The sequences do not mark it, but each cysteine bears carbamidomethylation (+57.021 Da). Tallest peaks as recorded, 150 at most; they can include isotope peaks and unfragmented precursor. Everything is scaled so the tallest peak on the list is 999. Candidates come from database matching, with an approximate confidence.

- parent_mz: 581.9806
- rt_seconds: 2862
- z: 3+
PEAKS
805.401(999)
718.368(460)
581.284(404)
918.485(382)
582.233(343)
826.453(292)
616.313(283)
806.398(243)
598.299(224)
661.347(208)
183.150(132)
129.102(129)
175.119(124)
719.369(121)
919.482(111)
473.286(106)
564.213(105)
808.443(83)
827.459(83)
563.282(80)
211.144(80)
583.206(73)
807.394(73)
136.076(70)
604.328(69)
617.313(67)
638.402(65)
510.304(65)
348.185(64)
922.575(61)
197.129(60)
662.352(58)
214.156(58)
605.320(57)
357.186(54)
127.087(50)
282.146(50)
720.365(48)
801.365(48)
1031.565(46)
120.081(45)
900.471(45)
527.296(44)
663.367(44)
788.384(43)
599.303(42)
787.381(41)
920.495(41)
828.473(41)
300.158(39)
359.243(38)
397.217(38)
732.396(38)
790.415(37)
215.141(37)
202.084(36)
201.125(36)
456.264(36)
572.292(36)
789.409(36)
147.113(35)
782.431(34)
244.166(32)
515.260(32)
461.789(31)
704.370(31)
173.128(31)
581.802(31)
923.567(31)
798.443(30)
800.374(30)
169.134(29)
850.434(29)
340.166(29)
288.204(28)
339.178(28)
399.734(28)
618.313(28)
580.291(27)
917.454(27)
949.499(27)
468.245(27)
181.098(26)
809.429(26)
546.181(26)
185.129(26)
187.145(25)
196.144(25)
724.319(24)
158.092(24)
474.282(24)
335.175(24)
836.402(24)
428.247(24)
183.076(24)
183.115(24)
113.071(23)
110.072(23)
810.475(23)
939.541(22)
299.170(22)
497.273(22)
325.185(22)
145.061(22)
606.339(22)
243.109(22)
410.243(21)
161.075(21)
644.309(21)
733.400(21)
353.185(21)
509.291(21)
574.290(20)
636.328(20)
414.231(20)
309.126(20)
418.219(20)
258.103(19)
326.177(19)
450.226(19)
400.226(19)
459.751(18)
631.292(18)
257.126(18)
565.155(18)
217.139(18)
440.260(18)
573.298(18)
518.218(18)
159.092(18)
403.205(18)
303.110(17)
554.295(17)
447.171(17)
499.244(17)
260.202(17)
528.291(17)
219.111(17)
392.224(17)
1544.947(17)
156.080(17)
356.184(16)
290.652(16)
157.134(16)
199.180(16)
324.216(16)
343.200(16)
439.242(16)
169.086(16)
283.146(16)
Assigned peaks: y1 +R = 175.119, y2 +L = 288.204, y3 +A = 359.243, y4 +N = 473.286, y5 +M = 604.328, y6 +G = 661.347, y7 +G = 718.368, y8 +S = 805.401, y8^2+ = 403.205, y9 +I = 918.485, y9^2+ = 459.751, y10 +I = 1031.565, b5 = 515.260, b6 +T = 616.313, b7^2+ +P = 357.186, b8 +I = 826.453, b9 +I = 939.541, b13^2+ = 636.328, y1-NH3 = 158.092, y4-NH3 = 456.264, y6-NH3 = 644.309, y8-H2O = 787.381, y8-NH3 = 788.384, y9-H2O = 900.471, y12-H2O^2+ = 606.339, b6-H2O = 598.299, b7-H2O^2+ = 348.185, b8-H2O = 808.443, b8-NH3 = 809.429, a2 = 161.075, int. SG = 145.061, int. AL-CO = 157.134, int. IS-CO = 173.128, int. PI-CO = 183.150, int. AL = 185.129, int. IS = 201.125, int. SGG = 202.084, int. PI = 211.144, int. PTT-H2O = 282.146, int. NAL = 299.170, int. PTT = 300.158, int. GMN = 303.110, b6-H2O iso1 = 599.303, b6 iso1 = 617.313, b6 iso2 = 618.313, y6 iso1 = 662.352, y7 iso1 = 719.369, y8 iso1 = 806.398, b8 iso1 = 827.459, y9 iso1 = 919.482
Proposed sequence: GMKPTTPIISGGMNALR (very high)
Calculated monoisotopic mass: 1742.9171 Da | Explained intensity: 57% | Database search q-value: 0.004 | Measured neutral mass: 1742.920 Da | Termini: one end was not made by the enzyme | Residues whose order the peaks leave open: G1-T5

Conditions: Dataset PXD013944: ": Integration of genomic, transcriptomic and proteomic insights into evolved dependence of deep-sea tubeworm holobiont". The protease used was trypsin. Instrument used: LTQ Orbitrap.